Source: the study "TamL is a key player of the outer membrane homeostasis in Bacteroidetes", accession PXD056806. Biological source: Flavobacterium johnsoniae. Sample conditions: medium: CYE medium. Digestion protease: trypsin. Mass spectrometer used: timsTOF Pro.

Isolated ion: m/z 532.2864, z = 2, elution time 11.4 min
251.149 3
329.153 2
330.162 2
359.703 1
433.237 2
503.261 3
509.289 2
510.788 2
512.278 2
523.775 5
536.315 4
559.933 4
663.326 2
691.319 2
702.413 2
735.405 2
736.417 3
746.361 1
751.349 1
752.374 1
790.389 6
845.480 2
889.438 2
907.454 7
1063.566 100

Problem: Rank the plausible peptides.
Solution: RGDQAYVVR
Reliability: 99%

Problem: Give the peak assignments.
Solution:
| m/z | ion |
|---|---|
| 536.315 | y4 |
| 735.405 | y6 |
| 907.454 | y8 |
| 329.153 | b3 |
| 691.319 | b6 |
| 790.389 | b7 |
| 889.438 | b8 |
| 523.775 | prec-NH3++ |

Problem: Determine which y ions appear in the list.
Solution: y4, y6 and y8.

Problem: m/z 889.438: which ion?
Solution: m/z 889.438, ion b8, the first 8 residues (RGDQAYVV), charge 1+.